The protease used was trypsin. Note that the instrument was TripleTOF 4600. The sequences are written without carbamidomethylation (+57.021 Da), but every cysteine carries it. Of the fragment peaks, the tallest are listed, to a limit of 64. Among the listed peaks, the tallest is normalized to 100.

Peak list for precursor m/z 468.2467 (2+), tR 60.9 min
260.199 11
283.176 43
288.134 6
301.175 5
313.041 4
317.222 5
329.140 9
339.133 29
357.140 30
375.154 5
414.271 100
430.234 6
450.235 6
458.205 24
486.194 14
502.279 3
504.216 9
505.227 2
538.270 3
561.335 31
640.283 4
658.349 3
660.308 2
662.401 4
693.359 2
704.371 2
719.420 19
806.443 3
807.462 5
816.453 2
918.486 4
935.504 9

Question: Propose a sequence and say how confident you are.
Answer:
* ESGTFPGKI | 0.99

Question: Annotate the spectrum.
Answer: y2 260.20; int. PGK 283.18; y3 317.22; b4-H2O 357.14; b4 375.15; y4 414.27; b5-H2O 504.22; y5 561.34; y6 662.40; y7 719.42; y8 806.44

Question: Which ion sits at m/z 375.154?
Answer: The ion observed at m/z 375.154 is b4. It represents the first 4 residues (ESGT), charge 1+.

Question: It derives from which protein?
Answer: Cytochrome c oxidase subunit (MGC82428, Q6NTR9), residues 78 to 86.

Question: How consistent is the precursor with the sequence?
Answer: Theoretical m/z 468.2453; mass error +3.0 ppm.